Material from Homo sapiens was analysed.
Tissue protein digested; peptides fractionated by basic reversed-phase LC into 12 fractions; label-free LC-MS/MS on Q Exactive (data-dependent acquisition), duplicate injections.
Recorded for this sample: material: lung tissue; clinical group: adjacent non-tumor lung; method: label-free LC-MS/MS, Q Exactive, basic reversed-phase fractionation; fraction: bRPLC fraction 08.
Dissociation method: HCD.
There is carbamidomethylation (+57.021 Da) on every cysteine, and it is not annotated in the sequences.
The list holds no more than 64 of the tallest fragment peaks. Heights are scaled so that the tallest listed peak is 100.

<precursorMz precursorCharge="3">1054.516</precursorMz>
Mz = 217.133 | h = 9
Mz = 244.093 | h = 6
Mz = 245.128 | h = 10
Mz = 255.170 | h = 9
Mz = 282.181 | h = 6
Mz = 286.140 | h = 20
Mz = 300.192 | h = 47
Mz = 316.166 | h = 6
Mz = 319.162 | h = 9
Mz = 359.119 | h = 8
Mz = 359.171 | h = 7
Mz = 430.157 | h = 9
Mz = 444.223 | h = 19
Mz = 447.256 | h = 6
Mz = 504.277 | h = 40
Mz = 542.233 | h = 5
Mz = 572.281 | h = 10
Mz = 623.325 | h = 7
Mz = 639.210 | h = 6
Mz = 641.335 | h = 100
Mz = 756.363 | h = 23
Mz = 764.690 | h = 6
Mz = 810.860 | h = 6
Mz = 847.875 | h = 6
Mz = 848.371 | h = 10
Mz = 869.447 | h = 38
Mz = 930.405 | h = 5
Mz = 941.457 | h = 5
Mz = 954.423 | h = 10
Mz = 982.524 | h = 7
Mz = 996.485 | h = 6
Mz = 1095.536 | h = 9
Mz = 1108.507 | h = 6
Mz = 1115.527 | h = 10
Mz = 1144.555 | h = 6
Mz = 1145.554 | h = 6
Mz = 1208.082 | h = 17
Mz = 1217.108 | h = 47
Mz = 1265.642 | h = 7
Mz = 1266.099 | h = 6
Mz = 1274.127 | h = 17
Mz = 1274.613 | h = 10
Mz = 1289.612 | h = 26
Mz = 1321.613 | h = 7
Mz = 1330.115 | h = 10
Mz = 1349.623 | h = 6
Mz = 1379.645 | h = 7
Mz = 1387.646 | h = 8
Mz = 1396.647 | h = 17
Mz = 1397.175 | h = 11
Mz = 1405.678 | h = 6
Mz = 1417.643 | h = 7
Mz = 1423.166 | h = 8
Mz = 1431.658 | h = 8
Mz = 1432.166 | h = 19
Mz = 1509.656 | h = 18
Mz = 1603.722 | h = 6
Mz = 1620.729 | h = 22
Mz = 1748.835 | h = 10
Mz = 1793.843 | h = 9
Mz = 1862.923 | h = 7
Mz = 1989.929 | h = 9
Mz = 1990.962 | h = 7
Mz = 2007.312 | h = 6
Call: SLVADENPFAQGALKSEDCFILDHGKDGK (prob. 0.90)
Modified residues: only the fixed ones
Theoretical neutral mass: 3160.5135 Da
Species: Homo sapiens
Neutral mass: 3160.526 Da
Marked peaks: 319.162 [y3], 447.256 [y4], 504.277 [y5], 641.335 [y6], 756.363 [y7], 869.447 [y8], 982.524 [y9], 1289.612 [y11], 1620.729 [y14], 810.860 [y14++], 1748.835 [y15], 1217.108 [y22++], 1274.127 [y23++], 1431.658 [y26++], 300.192 [b3], 623.325 [y6-H2O], 1387.646 [y12-NH3], 1603.722 [y14-NH3], 1208.082 [y22-H2O++], 1330.115 [y24-NH3++], 1423.166 [y26-NH3++], 282.181 [b3-H2O], 1349.623 [b25-NH3++], 217.133 [internal PF-CO], 244.093 [internal EN], 245.128 [internal PF], 286.140 [internal VAD], 316.166 [internal PFA], 359.119 [internal DEN], 359.171 [internal NPF], 430.157 [internal ADEN], 444.223 [internal PFAQ], 572.281 [internal PFAQGA], 1432.166 [y26++ 13C]